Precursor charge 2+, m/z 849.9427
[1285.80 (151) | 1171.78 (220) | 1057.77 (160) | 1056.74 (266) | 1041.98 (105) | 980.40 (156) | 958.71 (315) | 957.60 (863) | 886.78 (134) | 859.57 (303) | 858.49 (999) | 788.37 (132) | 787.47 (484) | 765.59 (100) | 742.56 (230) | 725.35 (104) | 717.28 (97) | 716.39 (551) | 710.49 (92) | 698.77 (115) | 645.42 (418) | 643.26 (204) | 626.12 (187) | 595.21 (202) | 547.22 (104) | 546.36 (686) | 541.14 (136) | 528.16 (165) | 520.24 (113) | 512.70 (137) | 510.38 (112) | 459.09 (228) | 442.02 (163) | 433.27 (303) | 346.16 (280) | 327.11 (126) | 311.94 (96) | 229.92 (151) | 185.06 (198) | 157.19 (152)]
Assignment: AINDNDVVAAAVLSGNR (near certain, 99%)
Mods: none
Molecular formula: C70H119N23O26
Theoretical neutral mass: 1697.8697 Da
Precursor mass error: +0.7 ppm
Share of listed intensity explained: 79%
Backbone bonds with an ion: 12 of 16
Order not shown by the fragments: A1-I2, N3-D4, G15-R17
Identified fragments:
[1285.80 (151) [y(13)] | 1171.78 (220) [y(12)] | 1057.77 (160) [y(11)+i] | 1056.74 (266) [y(11)] | 1041.98 (105) [?] | 980.40 (156) [?] | 958.71 (315) [y(10)+i] | 957.60 (863) [y(10)] | 886.78 (134) [?] | 859.57 (303) [y(9)+i] | 858.49 (999) [y(9)] | 788.37 (132) [y(8)+i] | 787.47 (484) [y(8)] | 765.59 (100) [?] | 742.56 (230) [b(7)] | 725.35 (104) [b(7)-NH3] | 717.28 (97) [y(7)+i] | 716.39 (551) [y(7)] | 710.49 (92) [?] | 698.77 (115) [?] | 645.42 (418) [y(6)] | 643.26 (204) [b(6)] | 626.12 (187) [b(6)-NH3] | 595.21 (202) [?] | 547.22 (104) [y(5)+i] | 546.36 (686) [y(5)] | 541.14 (136) [?] | 528.16 (165) [b(5)] | 520.24 (113) [?] | 512.70 (137) [?] | 510.38 (112) [b(5)-H2O] | 459.09 (228) [?] | 442.02 (163) [?] | 433.27 (303) [y(4)] | 346.16 (280) [y(3)] | 327.11 (126) [?] | 311.94 (96) [?] | 229.92 (151) [?] | 185.06 (198) [b(2)] | 157.19 (152) [a(2) or y(1)-H2O]]

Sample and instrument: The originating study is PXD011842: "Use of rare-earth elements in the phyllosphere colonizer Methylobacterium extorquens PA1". Taxonomy: Methylorubrum extorquens PA1. Sample conditions: strain: PA1; material: bacterial cells. Proteins were subjected to digestion with trypsin. The peptide ions were fragmented by HCD; the mass spectrometer was Orbitrap Fusion. Fragment m/z values are accurate only to about 0.5.